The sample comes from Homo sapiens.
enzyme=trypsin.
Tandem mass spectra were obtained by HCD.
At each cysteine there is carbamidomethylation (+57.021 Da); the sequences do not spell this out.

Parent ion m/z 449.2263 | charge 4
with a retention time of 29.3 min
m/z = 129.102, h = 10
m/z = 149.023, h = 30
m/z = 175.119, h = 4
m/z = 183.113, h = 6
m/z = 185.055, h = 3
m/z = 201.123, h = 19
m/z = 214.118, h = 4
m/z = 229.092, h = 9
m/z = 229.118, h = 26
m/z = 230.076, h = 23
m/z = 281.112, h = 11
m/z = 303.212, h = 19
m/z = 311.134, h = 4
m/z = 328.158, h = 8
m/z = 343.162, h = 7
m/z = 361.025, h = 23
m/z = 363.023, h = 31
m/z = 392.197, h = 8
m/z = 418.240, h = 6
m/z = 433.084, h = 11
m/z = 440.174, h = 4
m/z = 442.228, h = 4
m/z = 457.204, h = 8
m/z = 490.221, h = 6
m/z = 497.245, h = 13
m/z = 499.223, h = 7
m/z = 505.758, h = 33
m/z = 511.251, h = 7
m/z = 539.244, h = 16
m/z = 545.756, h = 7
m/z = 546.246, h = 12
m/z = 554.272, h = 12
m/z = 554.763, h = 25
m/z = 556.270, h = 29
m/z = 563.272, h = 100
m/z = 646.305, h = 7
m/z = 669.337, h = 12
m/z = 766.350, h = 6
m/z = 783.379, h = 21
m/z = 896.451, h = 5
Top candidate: VEVNNLN(+0.98)NLNNHDRK (prob. 95%) / VEVNNLNN(+0.98)LNNHDRK (prob. 5%)
The peaks do not settle the modification site.
Precursor mass error: -3.1 ppm; Share of listed intensity explained: 70%; Protein: Eukaryotic translation initiation factor 4E-binding protein 2 (EIF4EBP2, Q13542); Protein positions: 93-107; Species: Homo sapiens; Residues the ladder does not order: V1-E2, V3-N4, N8-L9, N11-H12, R14-K15
Peaks accounted for (best match): 129.102 y1-H2O, 201.123 a2, 214.118 VN internal, 229.092 NN internal, 229.118 b2, 230.076 N(+0.98)N internal, 303.212 y2, 328.158 VNN internal, 343.162 EVN internal, 392.197 y6²⁺, 418.240 y3, 442.228 b4, 457.204 EVNN internal, 497.245 y8-NH3²⁺, 505.758 y8²⁺, 539.244 b5-NH3, 554.272 y9-H2O²⁺, 554.763 y9-NH3²⁺, 556.270 b5, 563.272 y9²⁺, 669.337 y5, 766.350 y6-NH3, 783.379 y6